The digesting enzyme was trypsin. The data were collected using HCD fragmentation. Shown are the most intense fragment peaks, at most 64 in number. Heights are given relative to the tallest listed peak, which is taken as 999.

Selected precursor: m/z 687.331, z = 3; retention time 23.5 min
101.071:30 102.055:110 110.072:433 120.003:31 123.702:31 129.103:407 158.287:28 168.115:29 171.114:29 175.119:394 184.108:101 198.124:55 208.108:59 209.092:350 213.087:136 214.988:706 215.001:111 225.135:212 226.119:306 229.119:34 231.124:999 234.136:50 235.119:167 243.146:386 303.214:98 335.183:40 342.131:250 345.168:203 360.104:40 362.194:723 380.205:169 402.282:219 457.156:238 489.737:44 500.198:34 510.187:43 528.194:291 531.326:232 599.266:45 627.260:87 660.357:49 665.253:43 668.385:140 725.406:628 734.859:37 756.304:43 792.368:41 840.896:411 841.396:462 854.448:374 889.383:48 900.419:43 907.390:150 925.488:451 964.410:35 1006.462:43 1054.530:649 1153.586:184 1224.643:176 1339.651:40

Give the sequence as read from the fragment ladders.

Given a precursor m/z of 687.331 and a charge of 3+, the neutral mass equals 2058.971 Da.

y series, read from the C-terminus, starting from water plus a proton (19.018):
y1 175.119: +156.101 = R
y2 303.214: +128.095 = K
y3 402.282: +99.068 = V
y4 531.326: +129.044 = E
y5 668.385: +137.059 = H
y6 725.406: +57.021 = G
y7 854.448: +129.042 = E
y8 925.488: +71.040 = A
y9 1054.530: +129.042 = E
y11 1224.643: +170.113 = possibly A + V, or G + L/I (order not shown)
y12 1339.651: +115.008 = D
Last y ion to MH+: 720.33 = a gap (residues unknown)

The b ions, taken from the N-terminus, build up from a proton (1.007):
b2 243.146: +242.139 = possibly E + L/I, or K + N (order not shown)
b3 380.205: +137.059 = H
b? 907.390: +527.185 = a gap (residues unknown)
b? 1006.462: +99.072 = V

From b 380.205, y 1339.651 and the neutral mass: 341.13 = a gap (residues unknown)
From b 907.390, y 1224.643 and the neutral mass: 71.05 = A

Partial sequence: <242.139>H<341.13>DAVEAEGHEVKR.

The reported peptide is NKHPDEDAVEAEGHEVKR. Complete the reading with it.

242.139: NK, 242.138 by calculation
341.13: PDE, 341.122 by calculation
Calculated mass 2058.972 Da; observed 2058.971 Da.

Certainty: 99%
Explained peaks: 362.194 is b(3)-H2O; 1054.530 is y(9); 725.406 is y(6); 841.396 is y(15)^2 iso1; 925.488 is y(8); 110.072 is imm H; 840.896 is y(15)^2; 175.119 is y(1); 243.146 is b(2); 854.448 is y(7); 226.119 is b(2)-NH3; 528.194 is int. PDEDA; 342.131 is int. PDE; 457.156 is int. PDED; 531.326 is y(4); 402.282 is y(3); 225.135 is b(2)-H2O; 1224.643 is y(11); 380.205 is b(3); 235.119 is int. HP; 907.390 is b(8); 668.385 is y(5); 213.087 is int. PD; 102.055 is imm E; 303.214 is y(2); 627.260 is int. PDEDAV; 889.383 is b(8)-H2O; 900.419 is y(16)-H2O^2; 1006.462 is b(9); 792.368 is y(14)^2; 1339.651 is y(12); 360.104 is int. DED; 734.859 is y(13)^2; 229.119 is int. VE; 171.114 is int. AV